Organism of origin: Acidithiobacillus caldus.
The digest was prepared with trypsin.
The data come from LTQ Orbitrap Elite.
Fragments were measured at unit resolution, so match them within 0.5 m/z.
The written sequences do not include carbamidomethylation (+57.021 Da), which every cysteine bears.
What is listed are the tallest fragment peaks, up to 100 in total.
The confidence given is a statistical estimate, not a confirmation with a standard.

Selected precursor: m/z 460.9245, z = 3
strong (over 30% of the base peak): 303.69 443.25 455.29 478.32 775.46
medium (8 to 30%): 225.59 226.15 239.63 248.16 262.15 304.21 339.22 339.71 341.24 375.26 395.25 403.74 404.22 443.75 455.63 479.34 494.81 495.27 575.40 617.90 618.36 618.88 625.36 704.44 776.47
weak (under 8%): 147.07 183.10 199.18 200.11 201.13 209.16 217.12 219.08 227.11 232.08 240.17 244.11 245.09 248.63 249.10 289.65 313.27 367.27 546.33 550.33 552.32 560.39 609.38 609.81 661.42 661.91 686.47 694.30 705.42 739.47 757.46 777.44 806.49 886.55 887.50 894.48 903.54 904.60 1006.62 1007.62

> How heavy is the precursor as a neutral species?
Neutral mass = 3 × (m/z − 1.00728) = 1379.752 Da.

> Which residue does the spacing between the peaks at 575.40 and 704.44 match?
A difference of 129.04 is observed; it matches glutamate (E), residue mass 129.04.

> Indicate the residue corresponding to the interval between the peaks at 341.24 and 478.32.
For a gap of 137.08, the match is histidine (H), with residue mass 137.06.

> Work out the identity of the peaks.
  147.07 y1 +K
  262.15 y2 +D
  375.26 y3 +I
  575.40 y5 +SI
  704.44 y6 +E
  775.46 y7 +A
  903.54 y8 +Q
  341.24 b3 +RAL
  478.32 b4 +H
  239.63 b4 2+
  303.69 b5 2+ +Q
  339.22 b6 2+ +A
  806.49 b7 +E
  403.74 b7 2+
  1006.62 b9 +SI
  560.39 b10 2+ +I
  617.90 b11 2+ +D
  244.11 y2-H2O
  686.47 y6-H2O
  757.46 y7-H2O
  443.25 y8-H2O 2+
  494.81 b9-H2O 2+
  313.27 a3
  455.29 precursor-H2O 3+
  479.34 b4 iso1
  705.42 y6 iso1
  776.47 y7 iso1
  904.60 y8 iso1
  1007.62 b9 iso1

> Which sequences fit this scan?
RALHQAESIIDK
Posterior probability: 99%
Close rivals: -

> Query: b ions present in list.
b3, b4, b5, b6, b7, b9, b10 and b11.

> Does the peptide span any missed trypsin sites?
The peptide has 1, after R1.

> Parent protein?
Small ribosomal subunit protein bS20 (rpsT, A0A1E7Z068), residues 49 to 60.

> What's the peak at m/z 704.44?
It is y6 at m/z 704.44: the last 6 residues (ESIIDK), charge 1+.